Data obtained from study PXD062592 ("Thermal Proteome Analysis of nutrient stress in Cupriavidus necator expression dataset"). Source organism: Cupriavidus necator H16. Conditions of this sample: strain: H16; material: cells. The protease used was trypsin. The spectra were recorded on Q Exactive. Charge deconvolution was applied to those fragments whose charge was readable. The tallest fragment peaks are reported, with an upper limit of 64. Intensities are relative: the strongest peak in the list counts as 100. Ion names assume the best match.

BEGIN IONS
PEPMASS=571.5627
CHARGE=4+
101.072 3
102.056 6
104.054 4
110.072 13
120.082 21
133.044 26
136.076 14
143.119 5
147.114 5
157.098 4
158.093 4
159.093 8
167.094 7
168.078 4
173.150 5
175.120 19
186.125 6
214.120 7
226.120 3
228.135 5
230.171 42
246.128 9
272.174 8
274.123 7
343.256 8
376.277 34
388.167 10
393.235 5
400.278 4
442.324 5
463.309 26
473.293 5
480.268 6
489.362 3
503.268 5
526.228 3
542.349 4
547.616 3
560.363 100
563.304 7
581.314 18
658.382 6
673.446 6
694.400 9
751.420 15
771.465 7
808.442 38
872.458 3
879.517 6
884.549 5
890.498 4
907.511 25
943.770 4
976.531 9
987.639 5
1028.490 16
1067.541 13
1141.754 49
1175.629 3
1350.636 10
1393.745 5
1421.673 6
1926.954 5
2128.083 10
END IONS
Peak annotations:
mz,ion
376.277,y1
463.309,y2
560.363,y3
673.446,y4
890.498,y6
393.235,b1
480.268,b2
581.314,b3
694.400,b4
751.420,b5
808.442,b6
907.511,b7
1067.541,b8
1393.745,b11
542.349,y3-H2O
272.174,y3-NH3++
563.304,b3-H2O
879.517,a7
157.098,internal GV
186.125,internal NV-CO
214.120,internal NV
228.135,internal LN
246.128,internal C(cam)L-CO
274.123,internal C(cam)L
388.167,internal C(cam)LN
133.044,imm. C(cam)
136.076,imm. Y
230.171,tag ion
Best candidate: (tmt)-YSTLGGVC(cam)LNVGC(cam)IPSK(tmt)
Confidence: 99%
Formula: C94[13C]8H169N23[15N]2O29S2; Mass error: +2.1 ppm; Explained intensity: 62%; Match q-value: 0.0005; Order not shown by the fragments: L9-V11, G12-C13